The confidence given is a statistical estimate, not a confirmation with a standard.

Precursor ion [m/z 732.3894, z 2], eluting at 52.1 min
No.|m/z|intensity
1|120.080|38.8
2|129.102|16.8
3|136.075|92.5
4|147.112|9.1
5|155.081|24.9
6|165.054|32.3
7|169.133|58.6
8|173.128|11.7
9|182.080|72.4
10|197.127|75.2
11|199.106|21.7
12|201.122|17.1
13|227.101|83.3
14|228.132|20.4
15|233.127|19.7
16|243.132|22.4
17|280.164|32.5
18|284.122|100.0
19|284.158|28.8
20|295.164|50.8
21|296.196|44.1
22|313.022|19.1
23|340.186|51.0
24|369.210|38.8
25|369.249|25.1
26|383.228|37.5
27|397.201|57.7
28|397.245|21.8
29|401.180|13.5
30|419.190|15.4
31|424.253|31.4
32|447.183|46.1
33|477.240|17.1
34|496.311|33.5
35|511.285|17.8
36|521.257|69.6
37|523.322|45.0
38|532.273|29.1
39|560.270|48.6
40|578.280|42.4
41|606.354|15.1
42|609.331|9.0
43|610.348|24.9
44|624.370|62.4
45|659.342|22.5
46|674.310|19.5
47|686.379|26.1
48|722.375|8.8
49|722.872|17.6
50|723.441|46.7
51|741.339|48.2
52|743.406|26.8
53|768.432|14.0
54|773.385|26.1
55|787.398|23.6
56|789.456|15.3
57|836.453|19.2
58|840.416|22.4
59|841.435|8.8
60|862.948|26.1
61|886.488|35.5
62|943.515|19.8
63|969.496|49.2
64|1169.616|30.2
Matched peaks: 182.080 is y1 +Y, 295.164 is y2 +L, 521.257 is y4 +PE, 578.280 is y5 +G, 741.339 is y6 +Y, 840.416 is y7 +V, 201.122 is b2 +LS, 397.245 is b4 +PV, 496.311 is b5 +V, 624.370 is b7 +GA, 723.441 is b8 +V, 886.488 is b9 +Y, 943.515 is b10 +G, 1169.616 is b12 +PE, 560.270 is y5-H2O, 280.164 is b3-H2O, 606.354 is b7-H2O, 173.128 is a2, 369.249 is a4, 228.132 is internal VGA, 284.122 is internal GPE, 284.158 is internal SPV, 296.196 is internal PVV, 340.186 is internal PEL, 383.228 is internal SPVV, 424.253 is internal PVVGA, 447.183 is internal YGPE, 523.322 is internal PVVGAV, 136.075 is Y immonium
Candidate: LSPVVGAVYGPELY (prob. 99%)
Molecular formula: C70H106N14O20; Precursor error: -4.5 ppm; Bond coverage: 9 of 13; From protein: RNA binding protein fox-1 homolog 2 (RBFOX2, O43251); Residues: 215-228; Protein's organism: Homo sapiens; Residues whose order the peaks leave open: L1-S2, P3-V4, G6-A7, P11-E12

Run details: Species: Homo sapiens. Ion dissociation was performed by HCD.